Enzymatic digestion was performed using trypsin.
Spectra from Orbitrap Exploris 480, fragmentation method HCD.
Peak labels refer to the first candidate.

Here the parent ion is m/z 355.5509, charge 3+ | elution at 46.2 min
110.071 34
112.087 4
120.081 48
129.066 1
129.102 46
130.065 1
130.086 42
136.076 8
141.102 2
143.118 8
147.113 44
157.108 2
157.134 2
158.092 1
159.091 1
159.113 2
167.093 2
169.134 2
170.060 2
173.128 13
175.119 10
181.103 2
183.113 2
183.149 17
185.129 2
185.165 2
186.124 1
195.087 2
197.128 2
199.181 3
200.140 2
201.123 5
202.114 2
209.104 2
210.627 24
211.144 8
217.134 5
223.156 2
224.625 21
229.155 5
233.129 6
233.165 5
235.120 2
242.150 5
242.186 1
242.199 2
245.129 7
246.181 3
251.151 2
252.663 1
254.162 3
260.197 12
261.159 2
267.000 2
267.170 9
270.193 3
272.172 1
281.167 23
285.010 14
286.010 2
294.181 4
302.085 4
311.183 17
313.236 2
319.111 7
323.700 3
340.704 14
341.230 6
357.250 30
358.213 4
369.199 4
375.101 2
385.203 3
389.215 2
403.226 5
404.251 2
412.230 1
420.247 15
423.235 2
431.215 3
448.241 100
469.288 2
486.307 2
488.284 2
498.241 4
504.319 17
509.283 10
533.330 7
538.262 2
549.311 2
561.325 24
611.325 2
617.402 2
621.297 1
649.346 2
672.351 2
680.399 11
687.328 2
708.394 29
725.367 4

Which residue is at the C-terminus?
Lysine (K).

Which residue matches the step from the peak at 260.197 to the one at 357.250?
The two peaks differ by 97.053; this matches proline (P), residue mass 97.053.

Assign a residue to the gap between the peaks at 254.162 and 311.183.
Observed 57.021, residue mass 57.021, matched to glycine (G).

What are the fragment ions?
y1 147.113, y2 260.197, y3 357.250, y4 504.319, y4^2 252.663, y5 617.402, b2 254.162, b3 311.183, b4 448.241, b4^2 224.625, b5 561.325, b5^2 281.167, b6 708.394, b7^2 403.226, y1-H2O 129.102, y1-NH3 130.086, y2-H2O 242.186, y4-H2O 486.307, b4-NH3 431.215, a4 420.247, a5 533.330, a6 680.399, internal-GH-CO 167.093, internal-PL-CO 183.149, internal-GH 195.087, internal-PL 211.144, internal-FP-CO 217.134, internal-HI-CO 223.156, internal-IF-CO 233.165, internal-FP 245.129, internal-HI 251.151, internal-IF 261.159, internal-IFP 358.213, internal-PGHIFP 649.346, imm(H) 110.071, imm(R-NH3) 112.087, imm(F) 120.081

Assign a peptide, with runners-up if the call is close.
RPGHIFPLK (0.99)

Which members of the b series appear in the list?
b2, b3, b4, b5, b6 and b7.